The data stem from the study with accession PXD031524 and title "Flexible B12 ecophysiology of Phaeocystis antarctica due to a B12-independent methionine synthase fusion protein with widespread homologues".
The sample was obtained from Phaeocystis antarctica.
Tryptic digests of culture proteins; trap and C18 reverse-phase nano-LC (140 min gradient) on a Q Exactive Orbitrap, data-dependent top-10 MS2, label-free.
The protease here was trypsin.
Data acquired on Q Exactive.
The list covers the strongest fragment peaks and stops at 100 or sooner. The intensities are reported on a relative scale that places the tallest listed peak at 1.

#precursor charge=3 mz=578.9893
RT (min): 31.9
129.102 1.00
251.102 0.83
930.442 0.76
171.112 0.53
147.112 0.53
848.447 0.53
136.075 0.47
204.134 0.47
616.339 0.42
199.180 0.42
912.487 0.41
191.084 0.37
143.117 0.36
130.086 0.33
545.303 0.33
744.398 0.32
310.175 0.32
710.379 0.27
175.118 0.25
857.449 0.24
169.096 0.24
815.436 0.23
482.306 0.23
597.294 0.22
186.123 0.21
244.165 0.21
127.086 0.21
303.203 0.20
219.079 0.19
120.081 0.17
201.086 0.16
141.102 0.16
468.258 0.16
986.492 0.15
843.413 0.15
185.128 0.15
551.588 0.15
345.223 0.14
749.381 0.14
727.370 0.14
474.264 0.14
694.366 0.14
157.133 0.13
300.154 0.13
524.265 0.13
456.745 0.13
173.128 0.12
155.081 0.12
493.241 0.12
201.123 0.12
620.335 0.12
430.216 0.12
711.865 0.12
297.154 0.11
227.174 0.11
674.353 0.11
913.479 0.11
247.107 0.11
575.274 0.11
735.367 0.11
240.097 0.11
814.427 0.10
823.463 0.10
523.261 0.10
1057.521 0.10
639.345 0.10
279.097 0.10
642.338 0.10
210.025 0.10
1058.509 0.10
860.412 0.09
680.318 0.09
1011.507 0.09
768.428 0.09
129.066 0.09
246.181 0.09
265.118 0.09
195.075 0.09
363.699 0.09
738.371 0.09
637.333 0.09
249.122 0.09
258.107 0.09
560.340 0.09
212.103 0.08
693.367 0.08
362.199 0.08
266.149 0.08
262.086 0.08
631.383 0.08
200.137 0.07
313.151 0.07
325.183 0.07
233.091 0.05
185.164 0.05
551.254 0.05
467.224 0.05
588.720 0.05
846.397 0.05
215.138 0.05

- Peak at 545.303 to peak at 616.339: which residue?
  A gap of 71.036 fits alanine (A), residue mass 71.037.

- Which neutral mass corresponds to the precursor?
  Take the m/z, subtract 1.00728, multiply what remains by 3, and you get 1733.946 Da.

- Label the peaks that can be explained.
  616.339: y6, 912.487: y9, 545.303: y5, 744.398: y7, 175.118: y1, 815.436: y8, 185.128: b2, 345.223: y3, 727.370: y7-NH3, 474.264: y4, 157.133: a2, 456.745: y9++, 711.865: y15++, 823.463: b9, 363.699: y7-H2O++

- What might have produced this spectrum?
  IAKPPAGSTPAQAAEAVR
Conf.: 99%

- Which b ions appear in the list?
  b2 and b9.